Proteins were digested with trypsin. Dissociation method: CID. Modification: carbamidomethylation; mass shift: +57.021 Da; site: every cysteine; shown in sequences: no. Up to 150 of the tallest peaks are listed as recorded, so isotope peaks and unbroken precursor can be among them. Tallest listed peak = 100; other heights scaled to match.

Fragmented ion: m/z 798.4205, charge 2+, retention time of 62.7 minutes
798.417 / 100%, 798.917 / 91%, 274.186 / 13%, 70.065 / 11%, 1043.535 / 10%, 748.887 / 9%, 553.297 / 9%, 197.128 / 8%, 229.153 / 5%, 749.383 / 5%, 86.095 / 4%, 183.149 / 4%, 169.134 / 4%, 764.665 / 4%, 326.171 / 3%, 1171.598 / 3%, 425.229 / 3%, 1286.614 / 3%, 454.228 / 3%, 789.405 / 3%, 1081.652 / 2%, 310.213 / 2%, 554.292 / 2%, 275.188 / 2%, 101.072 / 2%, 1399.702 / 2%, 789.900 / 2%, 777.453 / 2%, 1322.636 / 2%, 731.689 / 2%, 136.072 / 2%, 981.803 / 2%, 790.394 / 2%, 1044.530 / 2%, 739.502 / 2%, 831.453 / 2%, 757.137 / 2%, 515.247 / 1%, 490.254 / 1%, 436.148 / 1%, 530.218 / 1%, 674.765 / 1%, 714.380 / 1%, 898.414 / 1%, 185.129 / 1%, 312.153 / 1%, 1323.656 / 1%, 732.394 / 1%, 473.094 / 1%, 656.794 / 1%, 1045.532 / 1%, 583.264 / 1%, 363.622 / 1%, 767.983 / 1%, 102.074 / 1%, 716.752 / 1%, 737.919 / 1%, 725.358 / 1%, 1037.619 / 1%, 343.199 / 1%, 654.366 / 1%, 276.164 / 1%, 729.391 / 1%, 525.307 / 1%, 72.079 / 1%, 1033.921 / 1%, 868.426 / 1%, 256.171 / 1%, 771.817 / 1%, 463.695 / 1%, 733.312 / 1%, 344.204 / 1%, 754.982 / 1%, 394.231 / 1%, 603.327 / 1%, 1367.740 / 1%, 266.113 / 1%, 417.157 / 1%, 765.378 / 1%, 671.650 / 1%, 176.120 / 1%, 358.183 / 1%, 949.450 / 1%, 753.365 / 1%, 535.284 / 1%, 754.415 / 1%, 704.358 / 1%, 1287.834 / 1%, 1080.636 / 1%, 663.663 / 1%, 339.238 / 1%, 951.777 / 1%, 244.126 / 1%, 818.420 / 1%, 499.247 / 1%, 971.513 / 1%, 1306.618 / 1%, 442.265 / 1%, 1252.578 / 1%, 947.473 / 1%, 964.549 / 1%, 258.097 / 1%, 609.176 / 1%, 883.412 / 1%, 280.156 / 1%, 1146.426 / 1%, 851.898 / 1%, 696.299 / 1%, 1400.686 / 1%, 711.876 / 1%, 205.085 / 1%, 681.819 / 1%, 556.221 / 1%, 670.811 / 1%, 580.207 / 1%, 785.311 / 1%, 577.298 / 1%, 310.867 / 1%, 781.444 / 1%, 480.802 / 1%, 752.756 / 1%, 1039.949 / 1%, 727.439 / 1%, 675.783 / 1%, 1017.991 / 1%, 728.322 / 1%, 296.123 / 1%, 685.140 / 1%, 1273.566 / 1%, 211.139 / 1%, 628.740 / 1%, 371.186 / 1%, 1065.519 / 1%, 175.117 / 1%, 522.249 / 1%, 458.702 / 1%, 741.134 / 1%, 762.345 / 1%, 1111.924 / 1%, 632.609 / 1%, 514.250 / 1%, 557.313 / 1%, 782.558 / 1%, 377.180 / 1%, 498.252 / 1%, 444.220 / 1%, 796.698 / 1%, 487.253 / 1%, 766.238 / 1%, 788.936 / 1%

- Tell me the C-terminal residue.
  Arginine (R).

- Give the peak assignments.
  70.065 (immonium P), 72.079 (immonium V), 86.095 (immonium L/I), 101.072 (immonium Q), 169.134 (a2), 175.117 (y1), 197.128 (b2), 274.186 (y2), 275.188 (y2+i), 310.213 (b3), 312.153 (internal PDV), 326.171 (internal PLD), 454.228 (internal PLDQ), 490.254 (y4), 535.284 (b5-H2O), 553.297 (b5), 577.298 (y10-H2O^2), 714.380 (y6-H2O), 732.394 (y6), 748.887 (y13^2), 749.383 (y13^2+i), 765.378 (b7), 789.405 (precursor-H2O^2), 798.417 (precursor^2), 798.917 (precursor^2+i), 831.453 (y7), 1043.535 (y9), 1044.530 (y9+i), 1045.532 (y9+2i), 1171.598 (y10), 1286.614 (y11), 1322.636 (b12), 1399.702 (y12)

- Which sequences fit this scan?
  VPLDQPDVEITDVR, probability 0.99

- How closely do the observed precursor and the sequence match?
  m/z (calc) = 798.4174; error = +3.9 ppm.

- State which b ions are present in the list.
  b2, b3, b5, b7 and b12.

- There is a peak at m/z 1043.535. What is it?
  You are looking at y9 at m/z 1043.535, which corresponds to the last 9 residues (PDVEITDVR), charge 1+.